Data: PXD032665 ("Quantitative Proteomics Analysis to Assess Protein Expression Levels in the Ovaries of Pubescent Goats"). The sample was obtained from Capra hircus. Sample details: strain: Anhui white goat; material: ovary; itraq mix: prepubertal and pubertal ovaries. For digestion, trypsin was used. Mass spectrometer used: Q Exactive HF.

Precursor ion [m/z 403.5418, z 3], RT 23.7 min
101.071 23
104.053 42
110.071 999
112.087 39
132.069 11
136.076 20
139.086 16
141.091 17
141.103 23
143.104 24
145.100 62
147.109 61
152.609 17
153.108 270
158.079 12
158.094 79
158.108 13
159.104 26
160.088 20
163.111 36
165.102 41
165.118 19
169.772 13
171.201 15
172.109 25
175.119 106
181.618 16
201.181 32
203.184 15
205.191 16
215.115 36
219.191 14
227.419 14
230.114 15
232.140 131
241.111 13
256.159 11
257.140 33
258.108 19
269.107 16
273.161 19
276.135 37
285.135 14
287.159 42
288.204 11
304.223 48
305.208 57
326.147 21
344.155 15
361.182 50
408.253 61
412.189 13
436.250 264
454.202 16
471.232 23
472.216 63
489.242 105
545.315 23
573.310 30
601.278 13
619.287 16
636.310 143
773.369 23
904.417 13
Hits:
1. (itraq8)-MHFQEGR [almost certain]
Modifications: an iTRAQ 8-plex tag on the N-terminus
Elemental formula: C45[13C]7H81N16[15N]O14S
Monoisotopic mass: 1207.6075 Da
Matched intensity: 69%
Neutral mass: 1207.604 Da
Order not fixed by the main ion series: none
Annotated peaks:
101.07 immonium Q
104.05 immonium M
110.07 immonium H
112.09 immonium R-NH3
158.09 y1-NH3
175.12 y1
215.12 y2-NH3
230.11 internal QE-CO
232.14 y2
257.14 internal HF-CO
258.11 internal QE
276.14 internal FQ
285.14 internal HF
287.16 b2²⁺
344.16 y3-NH3
361.18 y3
408.25 a1
436.25 b1
471.23 y4-H2O
472.22 y4-NH3
489.24 y4
545.32 a2
573.31 b2
619.29 y5-NH3
636.31 y5
773.37 y6